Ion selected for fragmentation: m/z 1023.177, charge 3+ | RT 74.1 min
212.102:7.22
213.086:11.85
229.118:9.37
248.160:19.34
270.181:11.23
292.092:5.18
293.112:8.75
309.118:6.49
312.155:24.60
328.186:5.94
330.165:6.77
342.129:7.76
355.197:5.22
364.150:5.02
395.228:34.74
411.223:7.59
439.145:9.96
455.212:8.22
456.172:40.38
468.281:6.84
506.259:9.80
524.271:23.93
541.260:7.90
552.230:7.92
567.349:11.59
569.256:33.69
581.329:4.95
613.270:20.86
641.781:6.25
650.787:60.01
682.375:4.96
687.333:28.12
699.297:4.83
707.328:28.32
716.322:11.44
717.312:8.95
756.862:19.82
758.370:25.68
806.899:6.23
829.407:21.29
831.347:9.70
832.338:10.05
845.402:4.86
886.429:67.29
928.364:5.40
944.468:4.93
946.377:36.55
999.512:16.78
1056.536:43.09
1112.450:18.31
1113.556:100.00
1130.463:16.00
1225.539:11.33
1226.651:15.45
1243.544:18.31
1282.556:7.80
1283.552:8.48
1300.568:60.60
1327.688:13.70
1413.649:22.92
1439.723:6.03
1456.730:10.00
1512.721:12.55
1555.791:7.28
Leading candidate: NPDEIFDDPSIGIVVETIGGIGAAYEFTK
Confidence in the match: 0.99
Share of listed intensity explained: 83%
Bonds covered: 24 of 28
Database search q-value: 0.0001
Organism: Acetivibrio thermocellus
Neutral mass: 3066.509 Da
Peak annotations:
212.10,b2
213.09,int. PD
229.12,int. VE
248.16,y2
270.18,int. GIV
293.11,int. YE
309.12,b3-H2O
312.16,int. VET-H2O
328.19,int. VVE
330.17,int. VET
342.13,int. PDE
355.20,int. PSIG
364.15,int. AYE
395.23,y3
439.15,b4-NH3
455.21,int. PDEI
456.17,b4
468.28,int. PSIGI
506.26,y4-H2O
524.27,y4
541.26,a5
552.23,b5-NH3
567.35,int. PSIGIV
569.26,b5
687.33,y5
699.30,b6-NH3
716.32,b6
717.31,int. PDEIFD
758.37,y6
829.41,y7
831.35,b7
886.43,y8
928.36,b8-H2O
946.38,b8
999.51,y9
1056.54,y10
1112.45,b10-H2O
1113.56,y11
1130.46,b10
1225.54,b11-H2O
1226.65,y12
1243.54,b11
1282.56,b12-H2O
1283.55,b12-H2O iso1
1300.57,b12
1327.69,y13
1413.65,b13
1456.73,y14
1512.72,b14
1555.79,y15

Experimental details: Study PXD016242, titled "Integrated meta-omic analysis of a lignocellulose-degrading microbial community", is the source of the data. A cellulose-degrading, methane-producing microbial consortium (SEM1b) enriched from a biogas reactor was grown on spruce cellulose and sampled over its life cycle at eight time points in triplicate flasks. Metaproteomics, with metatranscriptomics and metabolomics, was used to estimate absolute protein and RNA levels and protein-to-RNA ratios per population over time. Sample details: organism: SEM1b microbial consortium (Ruminiclostridium thermocellum, Coprothermobacter proteolyticus, Methanothermobacter thermautotrophicus and others); material: cells from culture; medium: spruce cellulose medium; time: 18 h. Proteins were cut into peptides with trypsin. The instrument was Q Exactive, and the fragmentation method was HCD.